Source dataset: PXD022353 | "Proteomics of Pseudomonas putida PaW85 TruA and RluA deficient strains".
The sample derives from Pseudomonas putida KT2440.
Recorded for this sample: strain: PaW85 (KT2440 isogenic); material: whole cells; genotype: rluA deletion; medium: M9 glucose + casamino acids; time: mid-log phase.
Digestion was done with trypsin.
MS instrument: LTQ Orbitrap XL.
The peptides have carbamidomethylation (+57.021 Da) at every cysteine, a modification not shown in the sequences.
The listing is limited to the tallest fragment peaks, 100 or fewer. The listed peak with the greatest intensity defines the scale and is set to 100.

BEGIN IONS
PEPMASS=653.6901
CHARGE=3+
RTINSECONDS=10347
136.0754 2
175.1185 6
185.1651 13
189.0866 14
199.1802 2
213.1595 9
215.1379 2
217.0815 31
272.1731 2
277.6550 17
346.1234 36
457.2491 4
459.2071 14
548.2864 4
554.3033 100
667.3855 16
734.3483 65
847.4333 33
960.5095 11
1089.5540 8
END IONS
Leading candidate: LVAASALYTSDSLLPGQPR (90%)
Chemical formula: C87H143N23O28 | Theoretical neutral mass: 1958.0473 Da | Matched intensity: 47% | Cleavages seen: 6 of 18 | From protein: 2-amino-4-hydroxy-6-hydroxymethyldihydropteridine pyrophosphokinase (folK, Q88DX0) | Position in protein: 35-53 | Organism: Pseudomonas putida | Precursor neutral mass: 1958.048 Da | Order not fixed by the main ion series: L1-V2, A3-L13, G16-Q17
Assigned peaks: 175.1185: y1+; 272.1731: y2+; 457.2491: y4+; 554.3033: y5+; 277.6550: y5++; 667.3855: y6+; 213.1595: b2+; 185.1651: a2+; 189.0866: int TS; 136.0754: imm. Y